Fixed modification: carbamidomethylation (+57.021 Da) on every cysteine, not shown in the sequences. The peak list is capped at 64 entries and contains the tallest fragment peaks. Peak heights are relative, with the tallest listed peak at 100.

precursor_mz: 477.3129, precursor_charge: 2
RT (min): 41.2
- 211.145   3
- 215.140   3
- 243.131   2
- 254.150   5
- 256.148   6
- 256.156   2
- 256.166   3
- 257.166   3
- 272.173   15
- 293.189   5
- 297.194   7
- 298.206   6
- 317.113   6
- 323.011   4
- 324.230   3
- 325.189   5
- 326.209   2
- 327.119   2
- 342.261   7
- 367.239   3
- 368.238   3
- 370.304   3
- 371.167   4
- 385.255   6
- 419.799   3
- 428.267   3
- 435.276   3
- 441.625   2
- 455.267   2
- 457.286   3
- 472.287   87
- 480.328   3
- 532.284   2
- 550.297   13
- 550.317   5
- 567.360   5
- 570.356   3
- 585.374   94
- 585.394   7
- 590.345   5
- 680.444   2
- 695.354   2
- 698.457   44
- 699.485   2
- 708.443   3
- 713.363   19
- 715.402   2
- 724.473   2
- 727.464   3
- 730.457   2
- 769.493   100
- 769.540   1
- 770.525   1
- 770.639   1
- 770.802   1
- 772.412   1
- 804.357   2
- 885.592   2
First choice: AIALLSLPR
Certainty: near certain, 99%
Next best: none in contention
Modifications: none
Calculated monoisotopic mass: 952.6070 Da
Mass error: +4.5 ppm
Explained intensity: 68%
Bonds covered: 6 of 8
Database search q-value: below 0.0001
Labelled peaks: [(272.173, "y2"), (385.255, "y3"), (472.287, "y4"), (585.374, "y5"), (293.189, "y5++"), (698.457, "y6"), (769.493, "y7"), (256.166, "b3"), (455.267, "y4-NH3"), (567.360, "y5-H2O"), (680.444, "y6-H2O"), (211.145, "LP internal")]

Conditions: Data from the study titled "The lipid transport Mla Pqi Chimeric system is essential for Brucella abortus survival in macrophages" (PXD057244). Sample source (organism): Brucella abortus. Conditions of this sample: material: cell lysate; extract: Strep-tag affinity pull-down of MpcA (MagStrep XT beads). The sample was digested using trypsin. Tandem mass spectra were obtained on timsTOF Pro.